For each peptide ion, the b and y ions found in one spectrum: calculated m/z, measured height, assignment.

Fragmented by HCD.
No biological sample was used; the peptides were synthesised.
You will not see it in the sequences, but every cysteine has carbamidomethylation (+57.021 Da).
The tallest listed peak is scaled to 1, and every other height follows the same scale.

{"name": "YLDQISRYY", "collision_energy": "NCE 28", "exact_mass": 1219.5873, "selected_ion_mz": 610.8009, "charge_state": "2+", "peakList": [[182.081,0.040,"y1"],[277.155,0.219,"b2"],[345.145,0.045,"y2"],[392.182,0.105,"b3"],[415.214,0.009,"y6^2"],[438.732,0.024,"b7^2"],[472.727,0.009,"y7^2"],[501.246,0.055,"y3"],[520.240,0.076,"b4"],[529.269,0.014,"y8^2"],[588.278,0.425,"y4"],[633.324,0.025,"b5"],[701.362,0.275,"y5"],[720.356,0.004,"b6"],[829.420,0.227,"y6"],[876.457,0.080,"b7"],[944.447,1.000,"y7"],[1039.521,0.045,"b8"],[1057.531,0.125,"y8"]]}

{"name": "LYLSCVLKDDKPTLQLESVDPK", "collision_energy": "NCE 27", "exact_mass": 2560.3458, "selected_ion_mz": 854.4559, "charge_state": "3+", "peakList": [[147.113,0.051,"y1"],[244.166,1.000,"y2"],[277.155,0.172,"b2"],[390.239,0.030,"b3"],[477.271,0.027,"b4"],[545.293,0.027,"y5"],[613.835,0.109,"y11^2"],[668.352,0.021,"b11^2"],[674.336,0.031,"y6"],[735.396,0.046,"y13^2"],[736.370,0.027,"b6"],[787.420,0.038,"y7"],[849.454,0.050,"b7"],[856.957,0.033,"y15^2"],[913.499,0.104,"y16^2"],[915.478,0.034,"y8"],[944.516,0.020,"b16^2"],[1009.037,0.027,"b17^2"],[1028.562,0.027,"y9"],[1086.564,0.056,"y19^2"],[1092.576,0.045,"b9"],[1143.106,0.097,"y20^2"],[1159.601,0.593,"b20^2"],[1207.603,0.042,"b10"],[1226.663,0.066,"y11"],[1335.698,0.041,"b11"]]}

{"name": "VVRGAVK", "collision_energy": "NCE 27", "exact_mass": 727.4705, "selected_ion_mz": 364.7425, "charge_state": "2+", "peakList": [[147.113,0.654,"y1"],[242.156,0.054,"b5^2"],[246.181,0.097,"y2"],[483.304,0.666,"b5"],[582.372,1.000,"b6"]]}

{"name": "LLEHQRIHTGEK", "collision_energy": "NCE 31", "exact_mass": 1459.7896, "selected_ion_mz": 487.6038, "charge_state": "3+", "peakList": [[147.113,0.095,"y1"],[227.175,0.176,"b2"],[276.155,0.013,"y2"],[333.177,0.050,"y3"],[389.222,0.025,"b6^2"],[420.738,0.025,"y7^2"],[434.225,0.120,"y4"],[484.767,0.118,"y8^2"],[493.277,0.020,"b4"],[514.293,0.044,"b8^2"],[553.297,0.383,"y9^2"],[571.283,0.045,"y5"],[593.328,0.021,"b10^2"],[617.818,1.000,"y10^2"],[657.849,0.159,"b11^2"],[674.360,0.574,"y11^2"],[684.367,0.025,"y6"],[777.437,0.020,"b6"],[890.521,0.013,"b7"],[968.527,0.031,"y8"]]}

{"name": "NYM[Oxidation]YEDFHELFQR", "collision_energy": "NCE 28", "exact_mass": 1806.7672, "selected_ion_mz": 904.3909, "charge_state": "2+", "peakList": [[175.119,0.251,"y1"],[278.114,0.476,"b2"],[303.178,0.250,"y2"],[415.219,0.014,"y6^2"],[425.149,0.595,"b3"],[450.246,0.509,"y3"],[488.754,0.046,"y7^2"],[546.267,0.019,"y8^2"],[563.330,0.453,"y4"],[588.212,0.120,"b4"],[610.788,0.064,"y9^2"],[692.373,0.565,"y5"],[717.255,0.074,"b5"],[765.838,1.000,"y11^2"],[829.432,0.705,"y6"],[832.282,0.104,"b6"],[847.369,0.451,"y12^2"],[976.500,0.625,"y7"],[979.350,0.051,"b7"],[1091.527,0.681,"y8"],[1116.409,0.131,"b8"],[1220.569,0.532,"y9"],[1245.452,0.150,"b9"],[1358.536,0.141,"b10"],[1383.633,0.705,"y10"],[1530.668,0.151,"y11"],[1633.663,0.019,"b12"]]}